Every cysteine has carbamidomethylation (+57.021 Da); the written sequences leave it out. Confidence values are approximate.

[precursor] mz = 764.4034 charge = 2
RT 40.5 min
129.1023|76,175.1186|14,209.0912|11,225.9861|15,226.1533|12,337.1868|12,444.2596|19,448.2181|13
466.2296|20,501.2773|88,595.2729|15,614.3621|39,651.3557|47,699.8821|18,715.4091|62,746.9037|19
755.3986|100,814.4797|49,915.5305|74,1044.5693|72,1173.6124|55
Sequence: EPKEETVTLGPATR (prob. 0.99)
Precursor mass error: -1.2 ppm
Share of listed intensity explained: 85%
Order not shown by the fragments: P11-T13
Fragment matches:
* 175.1186 = y1
* 209.0912 = b2-18
* 226.1533 = internal-PK
* 337.1868 = b3-18
* 444.2596 = y4
* 466.2296 = b4-18
* 501.2773 = y5
* 595.2729 = b5-18
* 614.3621 = y6
* 651.3557 = y12^2+
* 699.8821 = y13^2+
* 715.4091 = y7
* 755.3986 = parent-18^2+
* 814.4797 = y8
* 915.5305 = y9
* 1044.5693 = y10
* 1173.6124 = y11

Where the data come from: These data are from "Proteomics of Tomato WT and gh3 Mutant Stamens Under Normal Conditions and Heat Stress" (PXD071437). The sample was taken from Solanum lycopersicum. Experimental condition: strain: Micro-Tom; material: stamens from 10 mm floral buds. Digestion was done with trypsin. The experiment used Q Exactive as its mass spectrometer.